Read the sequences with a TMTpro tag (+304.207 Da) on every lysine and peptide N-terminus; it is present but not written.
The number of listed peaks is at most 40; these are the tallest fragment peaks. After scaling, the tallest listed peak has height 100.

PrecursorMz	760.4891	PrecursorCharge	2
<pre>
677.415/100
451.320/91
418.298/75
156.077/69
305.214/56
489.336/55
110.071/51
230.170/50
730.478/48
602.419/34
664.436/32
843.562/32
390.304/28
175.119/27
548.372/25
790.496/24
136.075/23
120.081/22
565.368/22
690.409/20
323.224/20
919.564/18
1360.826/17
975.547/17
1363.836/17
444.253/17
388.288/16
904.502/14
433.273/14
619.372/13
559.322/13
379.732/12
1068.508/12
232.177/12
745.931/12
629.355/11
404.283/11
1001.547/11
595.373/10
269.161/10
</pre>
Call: LAIQLPEK [0.99]
Mods: only the fixed ones; Calculated mass: 1518.9631 Da; Precursor error: +0.4 ppm; Explained intensity: 47%; Cleavages seen: 6 of 7; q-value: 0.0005; Organism: Mus musculus; Precursor neutral mass: 1518.964 Da; Stretches of unproven order: P6-E7
Identified fragments: 305.214: cleaved tag; 390.304: a1; 418.298: b1; 451.320: y1; 489.336: b2; 602.419: b3; 677.415: y3; 730.478: b4; 790.496: y4; 843.562: b5

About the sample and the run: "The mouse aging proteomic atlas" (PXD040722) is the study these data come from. The sample under study is from Mus musculus. Digest: trypsin. Analysis was carried out on Orbitrap Fusion Lumos.